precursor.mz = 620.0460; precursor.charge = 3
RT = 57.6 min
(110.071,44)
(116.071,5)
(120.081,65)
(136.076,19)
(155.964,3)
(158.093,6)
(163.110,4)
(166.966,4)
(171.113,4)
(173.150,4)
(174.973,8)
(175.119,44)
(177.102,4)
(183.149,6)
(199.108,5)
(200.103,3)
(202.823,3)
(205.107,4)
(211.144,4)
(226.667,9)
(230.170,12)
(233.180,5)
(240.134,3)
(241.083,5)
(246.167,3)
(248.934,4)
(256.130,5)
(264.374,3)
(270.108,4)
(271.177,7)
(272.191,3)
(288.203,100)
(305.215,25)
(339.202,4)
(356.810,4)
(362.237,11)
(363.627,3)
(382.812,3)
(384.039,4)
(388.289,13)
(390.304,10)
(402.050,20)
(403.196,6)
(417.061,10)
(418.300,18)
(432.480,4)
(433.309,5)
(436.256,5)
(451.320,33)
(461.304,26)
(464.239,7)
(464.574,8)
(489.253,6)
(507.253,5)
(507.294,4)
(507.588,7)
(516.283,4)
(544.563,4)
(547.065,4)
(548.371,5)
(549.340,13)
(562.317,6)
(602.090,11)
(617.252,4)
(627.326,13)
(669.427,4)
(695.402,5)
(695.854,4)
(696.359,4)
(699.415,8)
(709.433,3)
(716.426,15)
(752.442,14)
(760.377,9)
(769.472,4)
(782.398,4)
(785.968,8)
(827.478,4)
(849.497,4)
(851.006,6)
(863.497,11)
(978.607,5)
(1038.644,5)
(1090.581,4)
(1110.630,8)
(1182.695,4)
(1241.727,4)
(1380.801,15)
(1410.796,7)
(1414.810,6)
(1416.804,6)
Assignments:
- 120.081: imm(F)
- 158.093: y1-NH3
- 175.119: y1
- 256.130: int(PTG)
- 271.177: y2-NH3
- 288.203: y2
- 305.215: intact tag
- 362.237: b1
- 403.196: int(PTGF)
- 433.309: a2
- 461.304: b2
- 516.283: int(PTGFI)
- 699.415: y12++
- 716.426: b5
- 752.442: y6-NH3
- 769.472: y6
- 785.968: b12++
- 863.497: b6
- 978.607: y8-NH3
- 1182.695: y10-NH3
- 1380.801: y12-NH3
Sequences that fit: {"(tmtpro)-GVPTGFILPIRDIR": "almost certain"}
PTMs: a TMTpro tag on the N-terminus
Monoisotopic mass: 1857.1161 Da
Error: +0.0 ppm
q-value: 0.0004
Organism: Homo sapiens
Order not shown by the fragments: P3-G5, P9-D12

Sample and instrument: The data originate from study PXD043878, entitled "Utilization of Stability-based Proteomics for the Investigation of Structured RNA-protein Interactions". Source species: Homo sapiens. Recorded for this sample: strain: LNCaP; material: nuclear lysate. Proteolysis: trypsin. These are HCD spectra acquired on Orbitrap Exploris 480.